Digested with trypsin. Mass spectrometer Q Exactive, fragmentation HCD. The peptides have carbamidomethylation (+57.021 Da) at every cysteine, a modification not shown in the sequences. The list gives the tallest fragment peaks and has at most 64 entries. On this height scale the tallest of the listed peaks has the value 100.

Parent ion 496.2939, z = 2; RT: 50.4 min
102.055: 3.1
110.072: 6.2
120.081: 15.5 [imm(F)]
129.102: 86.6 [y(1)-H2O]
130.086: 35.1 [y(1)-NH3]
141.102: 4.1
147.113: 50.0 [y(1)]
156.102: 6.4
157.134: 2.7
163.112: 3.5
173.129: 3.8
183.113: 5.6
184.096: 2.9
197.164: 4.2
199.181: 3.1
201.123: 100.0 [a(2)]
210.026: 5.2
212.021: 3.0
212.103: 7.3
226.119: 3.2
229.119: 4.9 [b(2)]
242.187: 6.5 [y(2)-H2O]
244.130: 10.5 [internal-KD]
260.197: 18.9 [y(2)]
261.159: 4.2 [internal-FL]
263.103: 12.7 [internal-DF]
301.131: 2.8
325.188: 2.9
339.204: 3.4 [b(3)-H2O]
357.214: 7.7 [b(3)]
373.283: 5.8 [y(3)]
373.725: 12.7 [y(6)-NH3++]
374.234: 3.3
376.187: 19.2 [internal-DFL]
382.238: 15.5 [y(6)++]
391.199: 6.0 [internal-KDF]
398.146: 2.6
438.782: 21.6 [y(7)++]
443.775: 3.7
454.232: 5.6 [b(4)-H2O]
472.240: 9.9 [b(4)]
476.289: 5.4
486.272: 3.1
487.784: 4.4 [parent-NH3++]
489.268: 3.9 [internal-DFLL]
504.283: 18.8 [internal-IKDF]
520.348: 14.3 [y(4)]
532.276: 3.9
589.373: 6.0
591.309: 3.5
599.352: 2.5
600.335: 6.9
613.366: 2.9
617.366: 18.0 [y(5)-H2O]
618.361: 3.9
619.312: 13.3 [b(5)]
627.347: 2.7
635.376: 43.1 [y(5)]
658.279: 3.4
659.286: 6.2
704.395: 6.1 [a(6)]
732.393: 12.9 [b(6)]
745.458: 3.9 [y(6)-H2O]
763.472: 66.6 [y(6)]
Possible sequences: {"DIKDFLLK": 0.50, "DIKDFLIK": 0.50}
The sequence fits with Ile and with Leu.
Measured neutral mass: 990.573 Da